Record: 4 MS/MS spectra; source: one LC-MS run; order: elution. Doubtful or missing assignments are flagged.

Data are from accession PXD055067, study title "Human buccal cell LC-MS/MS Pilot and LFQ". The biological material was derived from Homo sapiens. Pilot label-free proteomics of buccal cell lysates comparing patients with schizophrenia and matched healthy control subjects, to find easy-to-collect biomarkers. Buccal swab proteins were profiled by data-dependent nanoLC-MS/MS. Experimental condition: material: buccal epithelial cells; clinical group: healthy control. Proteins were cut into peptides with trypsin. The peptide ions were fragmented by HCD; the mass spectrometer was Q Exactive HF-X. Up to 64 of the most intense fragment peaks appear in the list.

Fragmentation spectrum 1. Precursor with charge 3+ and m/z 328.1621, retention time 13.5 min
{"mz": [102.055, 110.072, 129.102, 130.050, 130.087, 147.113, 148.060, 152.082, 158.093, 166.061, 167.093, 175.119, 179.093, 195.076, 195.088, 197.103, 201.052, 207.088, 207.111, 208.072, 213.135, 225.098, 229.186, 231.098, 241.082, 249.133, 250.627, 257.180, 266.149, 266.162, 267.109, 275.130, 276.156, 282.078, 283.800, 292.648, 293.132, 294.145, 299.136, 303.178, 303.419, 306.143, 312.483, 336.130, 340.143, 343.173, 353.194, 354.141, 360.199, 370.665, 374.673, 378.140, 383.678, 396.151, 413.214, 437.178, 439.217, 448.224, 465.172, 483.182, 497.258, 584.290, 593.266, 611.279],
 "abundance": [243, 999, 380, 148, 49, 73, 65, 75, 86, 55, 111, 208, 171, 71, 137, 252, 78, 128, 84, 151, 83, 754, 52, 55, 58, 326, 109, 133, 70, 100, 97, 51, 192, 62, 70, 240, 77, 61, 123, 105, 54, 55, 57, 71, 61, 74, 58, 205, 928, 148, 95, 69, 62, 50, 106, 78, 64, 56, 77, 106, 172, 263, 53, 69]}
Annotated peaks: nothing assigned
Best match: no confident match

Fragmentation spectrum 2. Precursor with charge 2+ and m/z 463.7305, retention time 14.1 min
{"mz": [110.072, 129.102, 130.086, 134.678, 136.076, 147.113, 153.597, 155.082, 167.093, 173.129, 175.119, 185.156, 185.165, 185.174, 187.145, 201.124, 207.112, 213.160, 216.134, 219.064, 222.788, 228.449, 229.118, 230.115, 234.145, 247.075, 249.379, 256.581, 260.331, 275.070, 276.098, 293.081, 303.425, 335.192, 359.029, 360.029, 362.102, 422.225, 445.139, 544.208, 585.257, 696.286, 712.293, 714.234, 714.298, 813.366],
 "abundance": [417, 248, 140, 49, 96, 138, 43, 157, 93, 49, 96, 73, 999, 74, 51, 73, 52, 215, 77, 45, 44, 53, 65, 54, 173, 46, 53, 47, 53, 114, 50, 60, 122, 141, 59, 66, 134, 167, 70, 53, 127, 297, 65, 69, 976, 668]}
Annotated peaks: 185.165 -> a2, 714.298 -> y6, 813.366 -> y7, 696.286 -> y6-H2O, 129.102 -> y1-H2O, 213.160 -> b2, 234.145 -> y2, 422.225 -> y4, 335.192 -> y3, 130.086 -> y1-NH3, 147.113 -> y1, 585.257 -> y5, 275.070 -> int. EM(diox)-H2O, 216.134 -> y2-H2O, 201.124 -> int. VE-CO, 229.118 -> int. VE, 293.081 -> int. EM(diox)
Best match: IVEM(diox)STSK 90%
Modifications: dioxidation on M4
Mass error: +4.1 ppm
Stretches of unproven order: none

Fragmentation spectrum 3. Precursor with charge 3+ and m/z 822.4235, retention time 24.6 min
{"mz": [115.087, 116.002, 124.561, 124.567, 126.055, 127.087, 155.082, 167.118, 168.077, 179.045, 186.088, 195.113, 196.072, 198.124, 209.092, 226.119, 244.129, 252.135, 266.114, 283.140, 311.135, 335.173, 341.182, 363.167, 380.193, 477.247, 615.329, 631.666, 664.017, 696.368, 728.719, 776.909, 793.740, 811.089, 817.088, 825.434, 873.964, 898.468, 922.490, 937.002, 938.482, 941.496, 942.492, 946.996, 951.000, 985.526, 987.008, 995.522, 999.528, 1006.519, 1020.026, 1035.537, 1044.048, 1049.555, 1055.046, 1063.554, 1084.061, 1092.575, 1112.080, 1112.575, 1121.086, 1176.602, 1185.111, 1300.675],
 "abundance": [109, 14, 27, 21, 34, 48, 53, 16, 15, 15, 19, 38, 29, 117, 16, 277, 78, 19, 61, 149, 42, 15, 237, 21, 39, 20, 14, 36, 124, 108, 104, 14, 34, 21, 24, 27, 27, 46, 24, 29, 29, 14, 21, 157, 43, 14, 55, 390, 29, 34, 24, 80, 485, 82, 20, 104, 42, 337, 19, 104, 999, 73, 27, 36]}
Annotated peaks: 226.119 -> b2, 198.124 -> a2, 380.193 -> b4, 999.528 -> b18-NH3^2+, 825.434 -> b15-H2O^2+, 363.167 -> b4-NH3, 209.092 -> b2-NH3, 776.909 -> b14^2+
Best match: QPPGVPHDRADRLLDLYASGER isolated at M+3 25%; alternatively ELPQDLEGARNMIEEHSQLKK 10%
Different peptides fit this precursor.

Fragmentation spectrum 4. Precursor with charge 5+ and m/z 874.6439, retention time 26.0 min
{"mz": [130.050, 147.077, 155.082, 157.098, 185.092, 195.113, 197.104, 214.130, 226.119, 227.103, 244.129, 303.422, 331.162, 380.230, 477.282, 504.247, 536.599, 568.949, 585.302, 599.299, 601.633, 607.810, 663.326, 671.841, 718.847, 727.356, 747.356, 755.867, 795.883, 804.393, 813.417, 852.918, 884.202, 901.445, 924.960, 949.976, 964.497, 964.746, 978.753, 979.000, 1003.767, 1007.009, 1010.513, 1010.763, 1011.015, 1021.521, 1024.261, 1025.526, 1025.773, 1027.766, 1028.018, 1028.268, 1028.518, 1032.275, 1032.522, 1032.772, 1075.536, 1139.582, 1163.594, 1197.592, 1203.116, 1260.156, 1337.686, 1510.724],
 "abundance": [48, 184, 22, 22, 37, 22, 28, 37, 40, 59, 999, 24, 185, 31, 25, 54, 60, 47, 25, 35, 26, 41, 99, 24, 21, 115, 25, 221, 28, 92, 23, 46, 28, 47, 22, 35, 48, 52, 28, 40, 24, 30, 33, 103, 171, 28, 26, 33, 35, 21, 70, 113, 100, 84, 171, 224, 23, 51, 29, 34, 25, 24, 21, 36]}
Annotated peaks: 244.129 -> y2, 755.867 -> b15^2+, 331.162 -> y3, 147.077 -> y1, 727.356 -> b14^2+, 663.326 -> b13^2+, 804.393 -> b16^2+, 536.599 -> b16^3+, 227.103 -> y2-NH3, 504.247 -> b15^3+, 1139.582 -> b23^2+, 130.050 -> y1-NH3, 568.949 -> b17^3+, 901.445 -> b18^2+, 852.918 -> b17^2+, 226.119 -> y2-H2O, 185.092 -> int. SP, 214.130 -> b2, 1510.724 -> b15, 949.976 -> b19^2+, 599.299 -> b12^2+, 1197.592 -> b12, 380.230 -> int. PPGK, 197.104 -> b2-NH3, 795.883 -> b16-NH3^2+, 477.282 -> int. PPPGK, 747.356 -> b15-NH3^2+, 1075.536 -> b22^2+, 195.113 -> int. PP, 155.082 -> int. GP, 924.960 -> y19-H2O^2+, 157.098 -> int. SP-CO, 718.847 -> b14-NH3^2+
Best match: GRPQGPPQQGGHQQGPPPPPPGKPQGPPPQGGRPQGPPQGQSPQ 90%
Modifications: none
Mass error: +1.6 ppm
Stretches of unproven order: G1-R2, P3-H12, P20-G22, P24-Q41